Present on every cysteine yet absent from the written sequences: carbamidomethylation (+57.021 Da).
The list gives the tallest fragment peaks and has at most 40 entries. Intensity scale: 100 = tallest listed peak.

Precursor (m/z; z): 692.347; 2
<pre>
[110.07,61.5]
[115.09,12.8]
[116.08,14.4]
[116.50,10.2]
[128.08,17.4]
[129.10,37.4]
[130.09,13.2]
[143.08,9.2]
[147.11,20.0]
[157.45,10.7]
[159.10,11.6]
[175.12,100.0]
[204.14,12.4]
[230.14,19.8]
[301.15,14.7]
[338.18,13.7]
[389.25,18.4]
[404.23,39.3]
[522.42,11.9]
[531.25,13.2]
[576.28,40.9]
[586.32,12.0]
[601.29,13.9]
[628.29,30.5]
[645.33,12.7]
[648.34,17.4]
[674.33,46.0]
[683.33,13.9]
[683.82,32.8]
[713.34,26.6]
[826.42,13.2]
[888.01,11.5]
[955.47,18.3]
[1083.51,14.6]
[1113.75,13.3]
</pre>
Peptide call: KGDQELHGDQTR [very likely, 90%]
Modified residues: none | Backbone bonds with an ion: 8 of 11 | Source protein: Cell adhesion molecule 3 (Cadm3, Q99N28) | Species: Mus musculus | Order taken from the database: G2-D3, G8-D9, Q10-T11
Explained peaks: 110.07 = H immonium; 175.12 = y1; 301.15 = b3; 404.23 = y3; 576.28 = y5; 628.29 = y11(2+); 683.33 = p-H2O(2+); 683.82 = p-NH3(2+); 713.34 = y6; 826.42 = y7; 955.47 = y8; 1083.51 = y9

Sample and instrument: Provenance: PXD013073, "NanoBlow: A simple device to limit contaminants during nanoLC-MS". The specimen is from Mus musculus. Sample details: material: brain tryptic digest; dose: 100 ng peptide injected. Cleaved with trypsin. Spectra were recorded on Q Exactive using HCD fragmentation.